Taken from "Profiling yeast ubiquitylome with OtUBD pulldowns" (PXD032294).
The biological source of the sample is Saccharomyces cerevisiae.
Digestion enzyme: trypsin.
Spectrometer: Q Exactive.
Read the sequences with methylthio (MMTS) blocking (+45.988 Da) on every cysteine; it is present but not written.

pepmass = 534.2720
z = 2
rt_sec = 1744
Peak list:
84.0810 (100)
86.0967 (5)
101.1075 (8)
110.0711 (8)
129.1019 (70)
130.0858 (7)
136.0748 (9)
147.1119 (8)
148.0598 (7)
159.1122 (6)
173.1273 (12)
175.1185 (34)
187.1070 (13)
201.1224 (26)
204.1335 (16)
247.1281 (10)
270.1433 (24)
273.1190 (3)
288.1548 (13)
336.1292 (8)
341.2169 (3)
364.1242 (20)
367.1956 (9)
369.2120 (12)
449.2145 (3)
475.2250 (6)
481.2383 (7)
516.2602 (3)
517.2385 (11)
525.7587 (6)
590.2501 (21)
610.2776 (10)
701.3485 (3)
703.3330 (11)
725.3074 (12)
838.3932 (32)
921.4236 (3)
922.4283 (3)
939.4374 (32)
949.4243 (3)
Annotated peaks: y1+ +K (147.11), y2+ +G (204.13), y3+ +Y (367.20), y4+ +N (481.24), y5+ +E (610.28), y6+ +D (725.31), y7+ +L (838.39), y8+ +T (939.44), b6+ (701.35), b8+ +YG (921.42), y1-H2O+ (129.10), y1-NH3+ (130.09), y2-NH3+ (187.11), a1+ (101.11), p-NH3++ (525.76), Imm-K-NH3 (84.08), Imm-L/I (86.10), Imm-Y (136.07), b8+ isotope (922.43)
Likeliest peptide: KTLDENYGK, firm, 99%
PTMs: none
Mass error: -0.0 ppm
Explained intensity: 59%
Taxon: Saccharomyces cerevisiae
Observed mass: 1066.529 Da
Residues whose order the peaks leave open: none